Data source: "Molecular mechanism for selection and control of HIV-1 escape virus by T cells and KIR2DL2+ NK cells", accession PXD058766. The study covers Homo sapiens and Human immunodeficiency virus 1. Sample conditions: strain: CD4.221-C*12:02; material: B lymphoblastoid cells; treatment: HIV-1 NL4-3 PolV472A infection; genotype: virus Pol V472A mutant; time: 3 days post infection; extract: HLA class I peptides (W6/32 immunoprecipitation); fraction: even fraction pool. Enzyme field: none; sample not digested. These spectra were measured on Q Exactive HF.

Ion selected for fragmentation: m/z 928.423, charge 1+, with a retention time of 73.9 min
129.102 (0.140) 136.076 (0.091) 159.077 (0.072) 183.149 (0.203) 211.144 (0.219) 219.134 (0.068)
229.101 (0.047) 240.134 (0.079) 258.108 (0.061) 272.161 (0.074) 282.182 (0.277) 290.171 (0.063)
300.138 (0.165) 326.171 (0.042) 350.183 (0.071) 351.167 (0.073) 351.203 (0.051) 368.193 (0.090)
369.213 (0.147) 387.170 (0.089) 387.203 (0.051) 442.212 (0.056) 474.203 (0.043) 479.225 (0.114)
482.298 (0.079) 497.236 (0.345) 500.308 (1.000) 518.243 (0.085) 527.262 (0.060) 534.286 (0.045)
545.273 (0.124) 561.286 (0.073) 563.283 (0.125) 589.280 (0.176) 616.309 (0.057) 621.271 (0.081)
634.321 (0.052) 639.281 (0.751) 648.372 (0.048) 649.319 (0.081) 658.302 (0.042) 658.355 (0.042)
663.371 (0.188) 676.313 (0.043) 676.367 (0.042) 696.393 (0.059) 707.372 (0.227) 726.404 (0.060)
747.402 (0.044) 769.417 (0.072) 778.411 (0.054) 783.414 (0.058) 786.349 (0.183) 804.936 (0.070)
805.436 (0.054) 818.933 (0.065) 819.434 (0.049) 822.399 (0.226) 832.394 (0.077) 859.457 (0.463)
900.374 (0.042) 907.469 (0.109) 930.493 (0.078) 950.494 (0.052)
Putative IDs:
1) AAFPMASSF (99%)
Molecular formula: C43H61N9O12S; Calculated mass: 927.4160 Da; Explained intensity: 19%; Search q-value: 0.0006; Protein match: Zinc finger protein 544 (ZNF544, Q6NX49); Protein positions: 333-341; Protein's organism: Homo sapiens; Precursor neutral mass: 927.416 Da; Order not shown by the fragments: S8-F9
Explained peaks: {"639.281": "y6", "786.349": "y7", "589.280": "b6", "518.243": "b5", "621.271": "y6-H2O", "561.286": "a6", "387.203": "b4", "676.313": "b7", "658.302": "b7-H2O"}